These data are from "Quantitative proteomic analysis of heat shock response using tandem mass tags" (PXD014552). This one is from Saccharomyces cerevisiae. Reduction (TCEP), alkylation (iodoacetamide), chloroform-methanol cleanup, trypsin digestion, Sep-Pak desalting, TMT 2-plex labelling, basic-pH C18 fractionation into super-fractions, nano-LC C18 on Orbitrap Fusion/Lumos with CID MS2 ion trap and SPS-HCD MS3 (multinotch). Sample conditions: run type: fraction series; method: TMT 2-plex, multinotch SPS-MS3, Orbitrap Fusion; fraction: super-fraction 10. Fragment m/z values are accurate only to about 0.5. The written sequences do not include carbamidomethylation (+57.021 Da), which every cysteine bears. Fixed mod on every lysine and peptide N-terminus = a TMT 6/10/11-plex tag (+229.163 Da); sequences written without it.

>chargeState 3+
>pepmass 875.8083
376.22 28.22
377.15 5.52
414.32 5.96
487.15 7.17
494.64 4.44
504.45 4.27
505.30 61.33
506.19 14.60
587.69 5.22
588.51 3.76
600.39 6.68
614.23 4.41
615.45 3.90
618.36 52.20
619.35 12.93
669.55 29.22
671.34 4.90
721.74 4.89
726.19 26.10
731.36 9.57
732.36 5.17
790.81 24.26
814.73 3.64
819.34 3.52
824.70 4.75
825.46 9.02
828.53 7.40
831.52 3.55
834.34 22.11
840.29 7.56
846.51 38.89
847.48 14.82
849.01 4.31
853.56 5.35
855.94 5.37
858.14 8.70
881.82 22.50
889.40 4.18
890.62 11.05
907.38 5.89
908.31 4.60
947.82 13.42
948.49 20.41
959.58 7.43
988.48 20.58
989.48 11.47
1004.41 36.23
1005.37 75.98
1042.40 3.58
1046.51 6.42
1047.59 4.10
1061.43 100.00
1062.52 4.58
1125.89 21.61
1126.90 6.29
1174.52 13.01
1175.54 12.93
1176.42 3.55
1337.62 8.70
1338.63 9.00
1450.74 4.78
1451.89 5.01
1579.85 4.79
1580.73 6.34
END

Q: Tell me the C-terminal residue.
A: That is lysine (K).

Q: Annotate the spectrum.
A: 376.22 y1; 505.30 y2; 618.36 y3; 731.36 y4; 846.51 y5; 959.58 y6; 1046.51 y7; 1451.89 y10; 1580.73 y11; 819.34 y12++; 414.32 b2; 614.23 b4; 889.40 b6; 988.48 b7; 1174.52 b9; 587.69 b9++; 1337.62 b10; 669.55 b10++; 1450.74 b11; 1579.85 b12; 834.34 b13++; 890.62 b14++; 947.82 b15++; 1004.41 b16++; 1061.43 b17++; 1125.89 b18++; 600.39 y3-H2O; 828.53 y5-H2O; 726.19 b11++ or y10++; 790.81 y11++ or b12++; 377.15 y1 M+1; 506.19 y2 M+1; 619.35 y3 M+1; 732.36 y4 M+1; 847.48 y5 M+1; 989.48 b7 M+1; 1047.59 y7 M+1; 1338.63 b10 M+1

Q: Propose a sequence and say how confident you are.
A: AISLCDVGEYLESLDILEK
Estimated confidence: very high

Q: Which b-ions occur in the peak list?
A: b2, b4, b6, b7, b9, b10, b11, b12, b13, b14, b15, b16, b17 and b18.

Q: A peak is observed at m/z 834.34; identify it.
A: m/z 834.34 = b13++; the first 13 residues (AISLCDVGEYLES), charge 2+.